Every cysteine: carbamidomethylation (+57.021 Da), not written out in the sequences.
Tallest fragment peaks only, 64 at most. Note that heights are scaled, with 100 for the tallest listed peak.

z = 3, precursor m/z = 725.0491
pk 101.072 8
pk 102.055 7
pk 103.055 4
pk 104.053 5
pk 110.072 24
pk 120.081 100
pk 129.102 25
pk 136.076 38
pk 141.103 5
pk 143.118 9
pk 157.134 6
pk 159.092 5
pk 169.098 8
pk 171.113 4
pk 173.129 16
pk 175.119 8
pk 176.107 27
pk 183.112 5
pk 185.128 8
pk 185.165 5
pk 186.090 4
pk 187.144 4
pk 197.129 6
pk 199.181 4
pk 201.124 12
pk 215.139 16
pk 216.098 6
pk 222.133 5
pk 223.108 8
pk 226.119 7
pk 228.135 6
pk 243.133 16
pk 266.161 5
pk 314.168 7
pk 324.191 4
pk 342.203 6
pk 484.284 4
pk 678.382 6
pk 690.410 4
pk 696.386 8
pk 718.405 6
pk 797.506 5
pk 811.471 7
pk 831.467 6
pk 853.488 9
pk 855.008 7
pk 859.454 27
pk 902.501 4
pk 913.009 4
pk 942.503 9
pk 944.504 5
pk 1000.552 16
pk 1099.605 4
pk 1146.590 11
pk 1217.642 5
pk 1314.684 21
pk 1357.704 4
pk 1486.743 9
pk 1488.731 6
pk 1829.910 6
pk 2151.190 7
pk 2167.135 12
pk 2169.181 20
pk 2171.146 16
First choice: VR[+10.0083]TDITYPAGFMDVISIEK[+8.0142] [high]
Modified residues: a heavy SILAC label on R2 and a heavy SILAC label on K19; Elemental formula: C85[13C]12H155N17[15N]6O30S; Explained intensity: 38%; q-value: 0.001
Peak annotations: 102.055 (imm. E), 104.053 (imm. M), 120.081 (imm. F), 136.076 (imm. Y), 226.119 (int PAG), 266.161 (y2-H2O), 484.284 (y4), 678.382 (b6-H2O), 696.386 (b6), 811.471 (y7), 859.454 (b7), 942.503 (y8), 1146.590 (y10), 1217.642 (y11), 1314.684 (y12)

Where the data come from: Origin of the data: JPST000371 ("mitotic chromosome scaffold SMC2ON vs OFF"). The biological material was derived from Gallus gallus. The study compares the protein composition of mitotic chromosome scaffolds from chicken cells with the condensin subunit SMC2 switched on or off. It uses SILAC labelling so that both conditions are mixed and quantified within the same runs. The sample: material: mitotic chromosome scaffold; silac mix: SMC2 on versus SMC2 off. Digestion: trypsin. The mass spectrometer used for acquisition was LTQ Orbitrap Velos.